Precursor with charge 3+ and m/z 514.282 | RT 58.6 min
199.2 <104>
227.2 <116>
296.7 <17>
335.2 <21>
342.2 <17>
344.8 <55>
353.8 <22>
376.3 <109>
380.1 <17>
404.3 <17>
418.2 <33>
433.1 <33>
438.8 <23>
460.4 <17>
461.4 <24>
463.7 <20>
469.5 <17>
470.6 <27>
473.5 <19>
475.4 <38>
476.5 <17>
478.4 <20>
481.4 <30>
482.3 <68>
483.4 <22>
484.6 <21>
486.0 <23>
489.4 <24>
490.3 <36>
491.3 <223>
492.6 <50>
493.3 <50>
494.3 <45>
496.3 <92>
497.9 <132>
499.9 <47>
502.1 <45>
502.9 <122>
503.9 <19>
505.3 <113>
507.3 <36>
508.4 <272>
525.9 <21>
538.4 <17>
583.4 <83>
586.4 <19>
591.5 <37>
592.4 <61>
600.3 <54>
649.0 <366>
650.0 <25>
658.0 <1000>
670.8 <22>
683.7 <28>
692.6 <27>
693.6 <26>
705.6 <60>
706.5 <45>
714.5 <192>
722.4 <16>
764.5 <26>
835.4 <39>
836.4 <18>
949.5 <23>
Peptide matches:
#1 ILDWHVANTDK[TMT6plex]	99%
Modifications: a TMT 6/10/11-plex tag on K11; Intensity explained: 64%; Backbone bonds with an ion: 9 of 10
Fragment ions: [(199.2, "a2+"), (227.2, "b2+"), (342.2, "b3+"), (353.8, "y4++"), (376.3, "y1+"), (418.2, "b7++"), (475.4, "b8++"), (491.3, "y2+"), (507.3, "y7++"), (508.4, "parent-H2O+++"), (525.9, "b9++"), (583.4, "b10++"), (592.4, "y3+"), (600.3, "y8++"), (649.0, "y9-H2O++"), (658.0, "y9++"), (714.5, "y10++"), (764.5, "b6+"), (835.4, "b7+"), (836.4, "b7+ isotope"), (949.5, "b8+")]

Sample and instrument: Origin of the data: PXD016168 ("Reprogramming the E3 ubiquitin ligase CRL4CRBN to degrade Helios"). The sample comes from Homo sapiens. Sample conditions: run type: fraction series; strain: Jurkat; material: cells; health: T-cell acute lymphoblastic leukemia cell line; time: 4 hours; tmt channels: vehicle (DMSO) x3, ALV1 1 µM, ALV2 1 µM; fraction: 8. Enzyme used for proteolysis: trypsin. Acquisition: CID on Orbitrap Fusion Lumos. Fragment masses are of low resolution, good to about 0.5 m/z.